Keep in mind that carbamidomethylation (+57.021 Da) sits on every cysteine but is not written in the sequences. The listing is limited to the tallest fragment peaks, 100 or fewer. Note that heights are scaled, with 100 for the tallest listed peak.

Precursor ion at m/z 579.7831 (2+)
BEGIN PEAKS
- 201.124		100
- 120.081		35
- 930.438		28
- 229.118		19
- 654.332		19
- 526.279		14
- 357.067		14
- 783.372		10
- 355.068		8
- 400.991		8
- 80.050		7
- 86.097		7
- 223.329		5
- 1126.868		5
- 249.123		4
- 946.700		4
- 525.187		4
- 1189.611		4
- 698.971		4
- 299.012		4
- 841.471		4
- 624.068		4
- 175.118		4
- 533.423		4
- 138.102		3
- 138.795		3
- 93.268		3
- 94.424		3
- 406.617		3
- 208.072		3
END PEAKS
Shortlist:
- DIFEQFFGR, probability 0.99
Mods: none
Formula: C55H75N13O15
Monoisotopic mass: 1157.5506 Da
Bond coverage: 5 of 8
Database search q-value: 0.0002
Protein match: Chaperone protein DnaJ (dnaJ-2, A0A060HJC0)
Location: 99-107
Taxon: Nitrososphaera viennensis
Precursor neutral mass: 1157.552 Da
Explained peaks: imm(L/I) 86.10 | imm(F) 120.08 | y1 175.12 | a2 201.12 | b2 229.12 | y4 526.28 | y5 654.33 | y6 783.37 | y7 930.44

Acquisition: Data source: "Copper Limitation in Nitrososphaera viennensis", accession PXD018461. Biological source: Nitrososphaera viennensis EN76. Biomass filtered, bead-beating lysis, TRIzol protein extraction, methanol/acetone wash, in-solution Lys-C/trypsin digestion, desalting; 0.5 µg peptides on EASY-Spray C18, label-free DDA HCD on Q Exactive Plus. Sample conditions: strain: EN76; material: cells; treatment: copper limitation (TETA chelator); time: 13 days; extract: TRIzol protein extract. The digest was prepared with trypsin. Spectra were acquired on Q Exactive Plus. Note that fragments of known charge are reported as if singly charged.